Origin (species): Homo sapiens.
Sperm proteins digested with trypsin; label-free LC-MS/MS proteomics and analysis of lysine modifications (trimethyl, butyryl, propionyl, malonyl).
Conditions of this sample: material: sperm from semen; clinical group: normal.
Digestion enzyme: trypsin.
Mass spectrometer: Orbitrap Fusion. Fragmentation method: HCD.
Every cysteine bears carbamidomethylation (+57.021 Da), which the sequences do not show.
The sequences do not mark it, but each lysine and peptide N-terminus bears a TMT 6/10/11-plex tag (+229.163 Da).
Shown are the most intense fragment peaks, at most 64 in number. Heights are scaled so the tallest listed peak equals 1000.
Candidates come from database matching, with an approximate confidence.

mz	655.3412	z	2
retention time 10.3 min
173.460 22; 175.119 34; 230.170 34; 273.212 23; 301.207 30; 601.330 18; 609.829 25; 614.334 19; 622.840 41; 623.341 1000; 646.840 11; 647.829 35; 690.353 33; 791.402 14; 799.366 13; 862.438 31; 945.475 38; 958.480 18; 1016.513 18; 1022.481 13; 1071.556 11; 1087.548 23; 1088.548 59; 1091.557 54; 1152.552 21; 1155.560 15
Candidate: AM[+15.9949]ATGSGSNLR (highly likely)
PTMs: oxidation on M2 | Formula: C49[13C]4H93N16[15N]O19S | Explained intensity: 77% | From protein: Protein FAM209A (FAM209A, Q5JX71) | Residues: 136-146 | Organism: Homo sapiens | Precursor neutral mass: 1308.668 Da
Annotation: 623.341 prec-CH4SO++, 945.475 y10-CH4SO, 175.119 y1, 230.170 tag ion, 690.353 y7, 862.438 y9, 301.207 b1, 273.212 a1, 958.480 b9-CH4SO, 791.402 y8, 1022.481 b9, 1071.556 b10-CH4SO